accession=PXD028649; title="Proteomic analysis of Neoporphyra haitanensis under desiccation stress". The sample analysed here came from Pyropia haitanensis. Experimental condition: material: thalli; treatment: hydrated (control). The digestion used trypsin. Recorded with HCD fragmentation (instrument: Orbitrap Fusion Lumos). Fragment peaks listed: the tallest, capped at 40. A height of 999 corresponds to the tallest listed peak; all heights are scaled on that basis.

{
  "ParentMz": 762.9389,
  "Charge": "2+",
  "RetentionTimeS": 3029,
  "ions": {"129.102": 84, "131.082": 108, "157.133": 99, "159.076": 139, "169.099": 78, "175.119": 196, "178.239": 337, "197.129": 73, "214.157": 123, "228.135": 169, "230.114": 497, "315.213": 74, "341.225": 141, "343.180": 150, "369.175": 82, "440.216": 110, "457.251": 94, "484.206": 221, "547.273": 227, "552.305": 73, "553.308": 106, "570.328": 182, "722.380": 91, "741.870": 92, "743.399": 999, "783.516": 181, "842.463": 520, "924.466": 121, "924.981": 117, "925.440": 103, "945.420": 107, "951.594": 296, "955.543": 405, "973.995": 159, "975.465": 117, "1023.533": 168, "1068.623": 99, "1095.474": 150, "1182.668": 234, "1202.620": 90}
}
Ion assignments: 547.273 is y5, 743.399 is y7, 842.463 is y8, 955.543 is y9, 1068.623 is y10, 1182.668 is y11, 159.076 is b2, 230.114 is b3, 570.328 is b6, 129.102 is y1-H2O, 440.216 is b5-NH3, 552.305 is b6-H2O, 553.308 is b6-NH3, 131.082 is a2, 197.129 is int VP, 228.135 is int IN, 369.175 is int PVGD, 484.206 is int PVGDD
Peptide call: SAAINLIVPVGDDIK
Confidence: 0.99
Precursor mass error: +4.8 ppm
Bond coverage: 8 of 14
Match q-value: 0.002
Measured neutral mass: 1523.863 Da